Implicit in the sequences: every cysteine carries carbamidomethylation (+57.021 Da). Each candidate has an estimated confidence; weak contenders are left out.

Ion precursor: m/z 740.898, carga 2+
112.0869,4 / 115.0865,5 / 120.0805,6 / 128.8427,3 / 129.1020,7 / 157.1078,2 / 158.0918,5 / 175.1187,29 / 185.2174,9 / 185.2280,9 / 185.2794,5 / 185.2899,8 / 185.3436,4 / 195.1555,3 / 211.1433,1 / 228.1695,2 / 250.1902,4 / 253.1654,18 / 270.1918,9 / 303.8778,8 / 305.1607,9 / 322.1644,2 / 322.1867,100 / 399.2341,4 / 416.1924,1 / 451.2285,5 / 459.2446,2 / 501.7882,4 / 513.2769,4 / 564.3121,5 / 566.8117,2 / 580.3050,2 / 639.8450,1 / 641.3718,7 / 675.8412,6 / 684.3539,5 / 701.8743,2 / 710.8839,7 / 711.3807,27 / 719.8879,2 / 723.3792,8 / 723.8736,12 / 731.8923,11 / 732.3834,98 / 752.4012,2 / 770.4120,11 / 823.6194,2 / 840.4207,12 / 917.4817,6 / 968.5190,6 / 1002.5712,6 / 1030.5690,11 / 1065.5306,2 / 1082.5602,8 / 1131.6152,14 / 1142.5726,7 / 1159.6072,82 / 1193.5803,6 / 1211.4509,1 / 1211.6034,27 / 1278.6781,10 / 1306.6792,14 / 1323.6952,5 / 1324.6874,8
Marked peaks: 175.12 [y1], 322.19 [y2], 451.23 [y3], 564.31 [y4], 711.38 [y5], 840.42 [y6], 968.52 [y7], 1082.56 [y8], 1211.60 [y9], 684.35 [y10^2], 270.19 [b2], 399.23 [b3], 513.28 [b4], 641.37 [b5], 770.41 [b6], 917.48 [b7], 459.24 [b7^2], 1030.57 [b8], 1159.61 [b9], 580.31 [b9^2], 1306.68 [b10], 157.11 [y1-H2O], 158.09 [y1-NH3], 305.16 [y2-NH3], 1065.53 [y8-NH3], 675.84 [y10-NH3^2], 253.17 [b2-NH3], 752.40 [b6-H2O], 1142.57 [b9-NH3], 1002.57 [a8], 1131.62 [a9], 1278.68 [a10], 731.89 [parent-H2O^2], 732.38 [parent-NH3^2], 112.09 [immonium R-NH3], 120.08 [immonium F]
Sequences that fit:
1) LRENKEFLEFR - secure, 99%
Chemical formula: C67H105N19O19
Theoretical neutral mass: 1479.7834 Da
Bond coverage: 10 of 10
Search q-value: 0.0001
Taxon: Homo sapiens
Measured neutral mass: 1479.781 Da

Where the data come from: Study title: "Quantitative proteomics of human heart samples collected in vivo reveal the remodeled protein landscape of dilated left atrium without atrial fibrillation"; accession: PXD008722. The biological material was derived from Homo sapiens. Sample conditions: material: right atrium biopsy; clinical group: mitral valve regurgitation; fraction: 2. For digestion, trypsin was used. Which instrument and fragmentation? Q Exactive and HCD.